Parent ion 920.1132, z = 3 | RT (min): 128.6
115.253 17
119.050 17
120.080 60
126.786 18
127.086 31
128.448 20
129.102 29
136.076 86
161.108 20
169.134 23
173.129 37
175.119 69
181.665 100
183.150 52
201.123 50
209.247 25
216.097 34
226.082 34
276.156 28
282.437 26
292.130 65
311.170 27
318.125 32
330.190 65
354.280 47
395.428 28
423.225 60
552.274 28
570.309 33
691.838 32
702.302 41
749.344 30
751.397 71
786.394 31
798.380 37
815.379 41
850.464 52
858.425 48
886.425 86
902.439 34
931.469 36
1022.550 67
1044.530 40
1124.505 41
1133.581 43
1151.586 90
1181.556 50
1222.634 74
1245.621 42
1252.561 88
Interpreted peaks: 276.156 y2 +EK, 423.225 y3 +F, 751.397 y6 +NTL, 850.464 y7 +V, 1022.550 y9 +TA, 1151.586 y10 +E, 1222.634 y11 +A, 318.125 b2 +MW, 702.302 b6, 815.379 b7 +L, 886.425 b8 +A, 129.102 y1-H2O, 1133.581 y10-H2O, 858.425 a8, 120.080 imm(F), 136.076 imm(Y)
First choice: MWNQAALAMEVYQAETAVNTLFEK (90%)
Modifications: none | Molecular formula: C123H188N30O38S2 | Calculated monoisotopic mass: 2757.3142 Da | Protein: PPE family immunomodulator PPE68 (PPE68, P9WHW9) | Location: 143-166 | Stretches of unproven order: M1-W2, N3-A6, M9-Q13, T16-A17, N19-L21, E23-K24

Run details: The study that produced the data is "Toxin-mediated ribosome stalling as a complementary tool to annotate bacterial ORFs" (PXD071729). Taxon: Mycobacterium tuberculosis H37Rv. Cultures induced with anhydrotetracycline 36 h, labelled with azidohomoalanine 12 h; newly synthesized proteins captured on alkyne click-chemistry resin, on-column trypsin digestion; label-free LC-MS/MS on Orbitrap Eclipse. Digestion of the proteins employed trypsin. Mass spectrometer: Orbitrap Eclipse.